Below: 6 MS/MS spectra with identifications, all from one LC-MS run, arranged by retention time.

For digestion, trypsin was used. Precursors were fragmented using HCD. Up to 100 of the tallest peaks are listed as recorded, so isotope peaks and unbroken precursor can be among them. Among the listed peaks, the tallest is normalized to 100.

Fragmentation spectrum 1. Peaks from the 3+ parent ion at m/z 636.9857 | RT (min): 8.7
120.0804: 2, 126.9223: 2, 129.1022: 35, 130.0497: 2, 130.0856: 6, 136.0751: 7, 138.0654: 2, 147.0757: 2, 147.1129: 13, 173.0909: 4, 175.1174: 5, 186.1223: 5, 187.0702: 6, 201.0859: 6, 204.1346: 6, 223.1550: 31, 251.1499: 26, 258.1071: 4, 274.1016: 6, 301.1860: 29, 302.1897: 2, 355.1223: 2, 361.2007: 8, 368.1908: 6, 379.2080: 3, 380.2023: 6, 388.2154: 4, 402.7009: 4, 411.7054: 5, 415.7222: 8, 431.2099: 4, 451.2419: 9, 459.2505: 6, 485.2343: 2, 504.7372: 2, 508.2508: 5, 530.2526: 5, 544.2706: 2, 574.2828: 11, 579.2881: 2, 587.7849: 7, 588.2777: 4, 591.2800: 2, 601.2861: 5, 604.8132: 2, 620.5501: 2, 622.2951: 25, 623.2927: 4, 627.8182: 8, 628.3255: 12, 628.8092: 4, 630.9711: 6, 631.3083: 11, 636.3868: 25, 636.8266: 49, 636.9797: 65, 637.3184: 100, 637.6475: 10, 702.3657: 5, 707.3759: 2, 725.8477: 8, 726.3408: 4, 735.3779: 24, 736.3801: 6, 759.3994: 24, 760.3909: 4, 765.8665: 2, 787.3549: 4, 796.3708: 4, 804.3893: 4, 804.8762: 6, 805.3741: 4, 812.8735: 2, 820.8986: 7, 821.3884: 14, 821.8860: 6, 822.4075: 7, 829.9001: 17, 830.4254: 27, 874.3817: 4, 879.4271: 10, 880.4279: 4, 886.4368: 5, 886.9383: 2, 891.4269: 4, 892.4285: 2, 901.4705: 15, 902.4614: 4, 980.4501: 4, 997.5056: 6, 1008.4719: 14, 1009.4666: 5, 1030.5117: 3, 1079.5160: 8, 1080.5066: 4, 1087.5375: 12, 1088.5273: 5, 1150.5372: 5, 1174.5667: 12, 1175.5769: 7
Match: HIQENISGEAAGKDASPGK (very high)
Interpreted peaks: y1 147.1129; y2 204.1346; y3 301.1860; y4 388.2154; y5 459.2505; y6 574.2828; y7 702.3657; y8 759.3994; y8++ 380.2023; y9 830.4254; y9++ 415.7222; y10 901.4705; y10++ 451.2419; y11 1030.5117; y12 1087.5375; y12++ 544.2706; y13 1174.5667; y13++ 587.7849; y16++ 765.8665; y17++ 829.9001; y18++ 886.4368; b2 251.1499; b3 379.2080; b4 508.2508; b5 622.2951; b6 735.3779; b6++ 368.1908; b7 822.4075; b7++ 411.7054; b8 879.4271; b9 1008.4719; b9++ 504.7372; b10 1079.5160; b11 1150.5372; b14++ 725.8477; b16++ 804.8762; y1-H2O 129.1022; y1-NH3 130.0856; y2-H2O 186.1223; y17-H2O++ 820.8986; y17-NH3++ 821.3884; b3-H2O 361.2007; b7-H2O 804.3893; b7-H2O++ 402.7009; b8-H2O++ 431.2099; b16-NH3++ 796.3708; a2 223.1550; a6 707.3759; precursor-H2O+++ 630.9711; precursor-NH3+++ 631.3083; precursor+++ 636.9797; internal EA-CO 173.0909; internal GE 187.0702; internal EA 201.0859; internal QE 258.1071; internal SGE 274.1016; internal IQEN 485.2343; y3 13C 302.1897; b5 13C 623.2927; precursor+++ 13C 637.3184; precursor+++ 13C2 637.6475; b6 13C 736.3801; b16++ 13C 805.3741; y17-NH3++ 13C 821.8860; b8 13C 880.4279; y18++ 13C 886.9383; b9 13C 1009.4666; y13 13C 1175.5769

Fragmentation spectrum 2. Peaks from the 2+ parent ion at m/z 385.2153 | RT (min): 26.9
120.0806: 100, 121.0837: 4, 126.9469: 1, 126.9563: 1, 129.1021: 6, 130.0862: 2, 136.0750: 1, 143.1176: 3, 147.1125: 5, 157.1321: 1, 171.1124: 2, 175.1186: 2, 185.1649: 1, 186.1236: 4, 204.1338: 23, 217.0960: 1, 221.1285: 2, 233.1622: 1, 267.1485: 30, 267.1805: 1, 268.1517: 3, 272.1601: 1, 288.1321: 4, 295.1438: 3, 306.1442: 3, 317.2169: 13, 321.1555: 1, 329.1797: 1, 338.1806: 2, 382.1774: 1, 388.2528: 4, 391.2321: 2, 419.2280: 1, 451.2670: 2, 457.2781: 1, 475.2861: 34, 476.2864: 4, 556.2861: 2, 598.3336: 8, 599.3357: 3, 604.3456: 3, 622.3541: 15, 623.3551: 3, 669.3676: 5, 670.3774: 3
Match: FFSAIGK (very high)
Interpreted peaks: y1 147.1125; y2 204.1338; y3 317.2169; y4 388.2528; y5 475.2861; y6 622.3541; b2 295.1438; b3 382.1774; y1-H2O 129.1021; y1-NH3 130.0862; y2-H2O 186.1236; y5-H2O 457.2781; y6-H2O 604.3456; a2 267.1485; internal IG-CO 143.1176; internal IG 171.1124; internal SAI 272.1601; internal FSA-H2O 288.1321; internal FSA 306.1442; internal SAIG 329.1797; internal FSAI 419.2280; Imm-F 120.0806; Imm-F 13C 121.0837; a2 13C 268.1517; y5 13C 476.2864; y6 13C 623.3551

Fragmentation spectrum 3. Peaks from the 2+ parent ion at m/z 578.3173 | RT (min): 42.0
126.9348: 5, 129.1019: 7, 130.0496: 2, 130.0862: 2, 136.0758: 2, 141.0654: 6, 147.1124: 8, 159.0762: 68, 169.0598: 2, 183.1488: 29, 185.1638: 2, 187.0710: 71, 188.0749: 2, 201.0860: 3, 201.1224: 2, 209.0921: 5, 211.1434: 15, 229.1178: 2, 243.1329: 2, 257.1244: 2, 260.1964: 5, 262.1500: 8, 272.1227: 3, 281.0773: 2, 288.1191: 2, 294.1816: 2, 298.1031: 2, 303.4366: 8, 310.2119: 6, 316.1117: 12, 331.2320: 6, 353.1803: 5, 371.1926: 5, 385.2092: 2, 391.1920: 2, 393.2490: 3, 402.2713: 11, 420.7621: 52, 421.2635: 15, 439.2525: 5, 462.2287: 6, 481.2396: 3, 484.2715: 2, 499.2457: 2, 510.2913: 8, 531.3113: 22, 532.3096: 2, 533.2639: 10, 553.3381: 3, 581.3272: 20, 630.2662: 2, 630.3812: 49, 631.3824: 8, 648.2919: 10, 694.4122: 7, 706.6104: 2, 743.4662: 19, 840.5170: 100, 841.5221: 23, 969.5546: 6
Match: DAEPIVEAALK (very high)
Interpreted peaks: y1 147.1124; y2 260.1964; y3 331.2320; y4 402.2713; y5 531.3113; y6 630.3812; y7 743.4662; y8 840.5170; y8++ 420.7621; y9 969.5546; b2 187.0710; b3 316.1117; y1-H2O 129.1019; y1-NH3 130.0862; b2-H2O 169.0598; b3-H2O 298.1031; a2 159.0762; a3 288.1191; internal PI-CO 183.1488; internal AE 201.0860; internal VE-CO 201.1224; internal PI 211.1434; internal VE 229.1178; internal EAA 272.1227; internal PIV 310.2119; internal VEAA 371.1926; internal EAAL 385.2092; internal EPIV 439.2525; internal PIVEA 510.2913; internal PIVEAA 581.3272; b2 13C 188.0749; y8++ 13C 421.2635; y5 13C 532.3096; y6 13C 631.3824; y8 13C 841.5221

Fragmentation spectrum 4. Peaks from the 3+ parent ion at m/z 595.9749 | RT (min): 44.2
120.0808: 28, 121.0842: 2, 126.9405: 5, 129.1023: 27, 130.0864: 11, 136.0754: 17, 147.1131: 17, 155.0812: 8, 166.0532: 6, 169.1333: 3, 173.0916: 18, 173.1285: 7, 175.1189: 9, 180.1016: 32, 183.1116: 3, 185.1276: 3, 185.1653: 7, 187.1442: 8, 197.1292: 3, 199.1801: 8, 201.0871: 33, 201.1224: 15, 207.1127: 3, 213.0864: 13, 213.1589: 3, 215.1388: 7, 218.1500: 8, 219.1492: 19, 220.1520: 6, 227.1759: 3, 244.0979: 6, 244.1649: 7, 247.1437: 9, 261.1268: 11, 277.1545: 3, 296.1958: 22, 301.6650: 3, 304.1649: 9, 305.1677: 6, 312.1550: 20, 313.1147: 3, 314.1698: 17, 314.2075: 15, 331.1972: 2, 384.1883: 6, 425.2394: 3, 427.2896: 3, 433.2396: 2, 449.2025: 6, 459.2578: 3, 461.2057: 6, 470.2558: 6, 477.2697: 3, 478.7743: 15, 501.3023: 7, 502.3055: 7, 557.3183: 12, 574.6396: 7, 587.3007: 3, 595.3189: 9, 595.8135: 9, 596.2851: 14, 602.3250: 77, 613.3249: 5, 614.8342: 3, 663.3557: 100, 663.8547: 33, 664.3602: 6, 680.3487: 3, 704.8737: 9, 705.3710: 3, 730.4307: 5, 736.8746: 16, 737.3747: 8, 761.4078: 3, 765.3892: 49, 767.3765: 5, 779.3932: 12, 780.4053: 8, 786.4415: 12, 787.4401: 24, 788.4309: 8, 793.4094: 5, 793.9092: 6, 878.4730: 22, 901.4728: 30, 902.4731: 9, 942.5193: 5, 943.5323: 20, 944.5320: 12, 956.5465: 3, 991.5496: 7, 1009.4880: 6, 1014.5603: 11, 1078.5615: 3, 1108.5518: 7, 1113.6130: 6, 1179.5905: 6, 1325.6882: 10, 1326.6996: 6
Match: AELM[+15.9949]PDVLPDRSEVAK (very high)
Interpreted peaks: y1 147.1131; y2 218.1500; y8 901.4728; y9 1014.5603; y10 1113.6130; y10++ 557.3183; y11++ 614.8342; y12 1325.6882; y12++ 663.3557; y13++ 736.8746; y14++ 793.4094; b2 201.0871; b3 314.1698; b4 461.2057; y1-H2O 129.1023; y1-NH3 130.0864; y2-NH3 201.1224; y13-CH4SO++ 704.8737; a2 173.0916; precursor-CH4SO+++ 574.6396; internal PDV 312.1550; internal PDVL 425.2394; y12++ 13C 663.8547; y12++ 13C2 664.3602; y13-CH4SO++ 13C 705.3710; y13++ 13C 737.3747; y14++ 13C 793.9092; y8 13C 902.4731; y12 13C 1326.6996

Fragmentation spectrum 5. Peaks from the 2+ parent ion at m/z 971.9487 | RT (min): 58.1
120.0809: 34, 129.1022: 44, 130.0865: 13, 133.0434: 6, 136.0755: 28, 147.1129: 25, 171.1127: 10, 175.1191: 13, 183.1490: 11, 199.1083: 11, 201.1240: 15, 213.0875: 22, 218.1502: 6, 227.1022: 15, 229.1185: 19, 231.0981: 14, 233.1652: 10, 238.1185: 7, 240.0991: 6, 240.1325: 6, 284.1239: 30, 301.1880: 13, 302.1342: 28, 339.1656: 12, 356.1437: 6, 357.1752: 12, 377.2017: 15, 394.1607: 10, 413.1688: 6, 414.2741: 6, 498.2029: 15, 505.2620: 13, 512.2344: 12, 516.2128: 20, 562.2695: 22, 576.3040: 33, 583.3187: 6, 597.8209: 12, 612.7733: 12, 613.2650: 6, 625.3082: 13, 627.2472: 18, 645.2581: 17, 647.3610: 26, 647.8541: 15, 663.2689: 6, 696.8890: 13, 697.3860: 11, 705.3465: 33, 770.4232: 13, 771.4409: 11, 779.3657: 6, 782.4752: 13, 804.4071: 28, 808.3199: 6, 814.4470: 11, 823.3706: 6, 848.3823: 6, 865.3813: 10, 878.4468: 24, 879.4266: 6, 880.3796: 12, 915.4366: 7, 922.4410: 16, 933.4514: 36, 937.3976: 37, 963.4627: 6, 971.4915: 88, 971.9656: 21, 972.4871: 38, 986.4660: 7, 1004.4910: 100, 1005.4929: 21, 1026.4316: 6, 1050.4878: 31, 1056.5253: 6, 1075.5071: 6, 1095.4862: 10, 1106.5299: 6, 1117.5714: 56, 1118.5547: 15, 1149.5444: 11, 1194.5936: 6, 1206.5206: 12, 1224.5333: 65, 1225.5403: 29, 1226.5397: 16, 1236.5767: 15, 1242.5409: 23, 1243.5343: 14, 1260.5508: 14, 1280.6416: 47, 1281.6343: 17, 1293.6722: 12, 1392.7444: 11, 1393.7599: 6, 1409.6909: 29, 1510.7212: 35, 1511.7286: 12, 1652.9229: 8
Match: ETAMTEYIAEVEAQTEK (very high)
Interpreted peaks: y1 147.1129; y3 377.2017; y4 505.2620; y5 576.3040; y6 705.3465; y7 804.4071; y8 933.4514; y9 1004.4910; y10 1117.5714; y11 1280.6416; y12 1409.6909; y13 1510.7212; b2 231.0981; b3 302.1342; b6 663.2689; y1-H2O 129.1022; y1-NH3 130.0865; y8-H2O 915.4366; y9-H2O 986.4660; y15-NH3++ 848.3823; b2-H2O 213.0875; b3-H2O 284.1239; b5-H2O 516.2128; b6-H2O 645.2581; b7-H2O 808.3199; internal EV-CO 201.1240; internal EV 229.1185; internal TEY 394.1607; Imm-Y 136.0755; y9 13C 1005.4929; y11 13C 1281.6343; y13 13C 1511.7286

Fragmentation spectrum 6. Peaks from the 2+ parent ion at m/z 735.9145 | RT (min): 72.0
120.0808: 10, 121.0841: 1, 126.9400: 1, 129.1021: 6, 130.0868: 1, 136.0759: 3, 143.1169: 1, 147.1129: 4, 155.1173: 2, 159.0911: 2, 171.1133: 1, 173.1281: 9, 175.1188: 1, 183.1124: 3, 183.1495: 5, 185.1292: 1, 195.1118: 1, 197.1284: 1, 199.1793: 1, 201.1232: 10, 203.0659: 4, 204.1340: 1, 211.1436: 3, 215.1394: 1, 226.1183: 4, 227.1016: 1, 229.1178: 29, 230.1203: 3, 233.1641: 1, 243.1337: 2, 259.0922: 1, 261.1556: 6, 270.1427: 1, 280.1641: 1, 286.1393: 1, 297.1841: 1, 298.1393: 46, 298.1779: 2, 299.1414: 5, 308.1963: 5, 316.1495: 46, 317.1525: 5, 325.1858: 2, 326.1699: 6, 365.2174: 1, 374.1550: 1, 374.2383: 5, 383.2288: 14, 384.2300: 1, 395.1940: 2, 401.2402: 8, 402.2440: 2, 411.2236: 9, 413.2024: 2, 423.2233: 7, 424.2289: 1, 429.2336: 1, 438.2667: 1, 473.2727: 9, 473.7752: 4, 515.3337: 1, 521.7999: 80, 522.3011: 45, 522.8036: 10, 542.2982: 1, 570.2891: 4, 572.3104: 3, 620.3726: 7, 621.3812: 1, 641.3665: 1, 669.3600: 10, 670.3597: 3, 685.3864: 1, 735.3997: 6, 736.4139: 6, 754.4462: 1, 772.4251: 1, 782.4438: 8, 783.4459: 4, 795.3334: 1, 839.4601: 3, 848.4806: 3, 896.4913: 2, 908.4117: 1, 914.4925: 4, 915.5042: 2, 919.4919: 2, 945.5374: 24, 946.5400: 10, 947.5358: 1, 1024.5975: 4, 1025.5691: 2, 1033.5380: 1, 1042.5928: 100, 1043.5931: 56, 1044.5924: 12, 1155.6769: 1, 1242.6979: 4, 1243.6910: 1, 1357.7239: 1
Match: IDSLPPIDFVLGGK (very high)
Interpreted peaks: y1 147.1129; y2 204.1340; y3 261.1556; y4 374.2383; y6 620.3726; y8 848.4806; y9 945.5374; y9++ 473.2727; y10 1042.5928; y10++ 521.7999; y11 1155.6769; y12 1242.6979; y13 1357.7239; b2 229.1178; b3 316.1495; b4 429.2336; y1-H2O 129.1021; y1-NH3 130.0868; y10-NH3 1025.5691; b3-H2O 298.1393; b4-H2O 411.2236; a2 201.1232; a4 401.2402; internal LG-CO 143.1169; internal LG 171.1133; internal LP-CO 183.1495; internal PP 195.1118; internal DS 203.0659; internal LP 211.1436; internal SLP-H2O 280.1641; internal SLP 298.1779; internal LPP 308.1963; internal PID 326.1699; internal DSLP 413.2024; internal PPID 423.2233; internal PPIDF 570.2891; internal PIDFV 572.3104; internal PPIDFV 669.3600; internal PIDFVL 685.3864; Imm-F 120.0808; Imm-F 13C 121.0841; b2 13C 230.1203; b3-H2O 13C 299.1414; b3 13C 317.1525; a4 13C 402.2440; internal PPID 13C 424.2289; y9++ 13C 473.7752; y10++ 13C 522.3011; y10++ 13C2 522.8036; y6 13C 621.3812; internal PPIDFV 13C 670.3597; y9 13C 946.5400; y9 13C2 947.5358; y10 13C 1043.5931; y10 13C2 1044.5924; y12 13C 1243.6910